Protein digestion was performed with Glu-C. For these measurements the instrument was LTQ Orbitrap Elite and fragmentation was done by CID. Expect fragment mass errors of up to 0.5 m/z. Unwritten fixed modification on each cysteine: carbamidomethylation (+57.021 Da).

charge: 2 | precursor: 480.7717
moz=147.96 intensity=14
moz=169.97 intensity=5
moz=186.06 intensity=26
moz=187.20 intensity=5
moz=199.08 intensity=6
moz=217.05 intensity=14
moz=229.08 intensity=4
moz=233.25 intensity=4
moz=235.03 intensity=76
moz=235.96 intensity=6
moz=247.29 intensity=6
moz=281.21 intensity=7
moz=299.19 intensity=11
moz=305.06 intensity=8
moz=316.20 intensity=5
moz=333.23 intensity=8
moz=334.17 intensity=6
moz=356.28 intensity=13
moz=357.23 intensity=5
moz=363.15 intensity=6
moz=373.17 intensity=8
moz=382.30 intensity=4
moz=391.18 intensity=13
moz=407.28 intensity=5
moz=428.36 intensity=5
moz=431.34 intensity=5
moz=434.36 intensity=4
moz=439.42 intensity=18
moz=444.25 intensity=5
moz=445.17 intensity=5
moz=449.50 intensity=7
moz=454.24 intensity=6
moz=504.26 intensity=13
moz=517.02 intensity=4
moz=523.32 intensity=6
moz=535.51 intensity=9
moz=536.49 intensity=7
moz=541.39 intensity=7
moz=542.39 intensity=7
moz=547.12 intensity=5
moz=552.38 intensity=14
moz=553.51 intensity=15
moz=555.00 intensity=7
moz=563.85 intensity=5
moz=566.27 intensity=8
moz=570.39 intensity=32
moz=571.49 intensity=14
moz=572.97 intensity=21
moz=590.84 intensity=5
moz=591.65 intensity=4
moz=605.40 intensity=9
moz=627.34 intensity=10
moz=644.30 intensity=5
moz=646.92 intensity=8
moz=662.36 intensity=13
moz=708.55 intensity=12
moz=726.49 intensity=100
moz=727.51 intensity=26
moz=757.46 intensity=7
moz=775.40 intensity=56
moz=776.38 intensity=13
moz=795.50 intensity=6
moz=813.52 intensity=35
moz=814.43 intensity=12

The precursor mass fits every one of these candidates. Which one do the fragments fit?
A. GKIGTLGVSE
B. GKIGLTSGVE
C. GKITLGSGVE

A = GKIGTLGVSE. For the b and y ions, the match counts are 17 for A, 14 for B and 11 for C.

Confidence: 99%
Annotation: 147.96: y1; 186.06: b2; 217.05: y2-H2O; 235.03: y2; 281.21: b3-H2O; 299.19: b3; 316.20: y3-H2O; 334.17: y3; 356.28: b4; 373.17: y4-H2O; 391.18: y4; 504.26: y5; 542.39: a6; 552.38: b6-H2O; 570.39: b6; 571.49: b6 iso1; 605.40: y6; 627.34: b7; 644.30: y7-H2O; 662.36: y7; 726.49: b8; 727.51: b8 iso1; 757.46: y8-H2O; 775.40: y8; 776.38: y8 iso1; 795.50: b9-H2O; 813.52: b9; 814.43: b9 iso1